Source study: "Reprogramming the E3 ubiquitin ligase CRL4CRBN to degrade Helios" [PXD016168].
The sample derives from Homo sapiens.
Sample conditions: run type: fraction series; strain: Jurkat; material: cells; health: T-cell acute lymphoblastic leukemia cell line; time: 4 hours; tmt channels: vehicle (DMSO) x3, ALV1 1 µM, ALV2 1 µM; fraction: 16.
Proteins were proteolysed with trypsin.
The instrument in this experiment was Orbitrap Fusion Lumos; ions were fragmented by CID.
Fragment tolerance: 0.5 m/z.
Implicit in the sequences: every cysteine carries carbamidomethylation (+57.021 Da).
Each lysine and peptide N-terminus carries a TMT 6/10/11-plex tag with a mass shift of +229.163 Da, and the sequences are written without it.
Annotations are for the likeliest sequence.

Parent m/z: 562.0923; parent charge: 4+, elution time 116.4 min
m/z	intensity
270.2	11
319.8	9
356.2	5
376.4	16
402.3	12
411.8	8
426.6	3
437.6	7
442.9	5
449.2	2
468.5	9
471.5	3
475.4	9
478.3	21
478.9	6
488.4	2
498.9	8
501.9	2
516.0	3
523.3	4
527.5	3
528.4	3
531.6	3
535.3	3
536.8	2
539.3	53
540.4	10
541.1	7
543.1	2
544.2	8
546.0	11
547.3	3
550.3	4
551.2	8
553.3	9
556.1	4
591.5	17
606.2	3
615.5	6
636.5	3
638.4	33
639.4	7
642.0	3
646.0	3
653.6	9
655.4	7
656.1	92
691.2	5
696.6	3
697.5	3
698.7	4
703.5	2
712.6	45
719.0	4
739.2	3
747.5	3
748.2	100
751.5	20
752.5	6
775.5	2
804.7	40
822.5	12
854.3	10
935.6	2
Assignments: y2-H2O or y4 2+ at 270.2, y5 2+ at 319.8, y6 2+ at 376.4, y3 at 402.3, y7 2+ at 411.8, y8 2+ at 468.5, b5 2+ at 478.3, y4 at 539.3, y4 isotope at 540.4, b7 2+ at 591.5, y5 at 638.4, y5 isotope at 639.4, y11 2+ at 646.0, b14 3+ at 653.6, b8 2+ at 656.1, b9 2+ at 712.6, b10 2+ at 748.2, y6 at 751.5, y6 isotope at 752.5, b11 2+ at 804.7, y7 at 822.5, b12 2+ at 854.3, y8 at 935.6
Proposed sequence: KSPIAPEELALVHNLR, near certain
Modified residues: only the fixed ones
Calculated mass: 2244.3360 Da
Mass error: +1.8 ppm
Backbone bonds with an ion: 9 of 15
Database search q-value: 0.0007
Protein match: Small ribosomal subunit protein mS29 (DAP3, P51398)
Protein's organism: Homo sapiens
Precursor neutral mass: 2244.340 Da
Residues the ladder does not order: K1-A5, P6-E7, L15-R16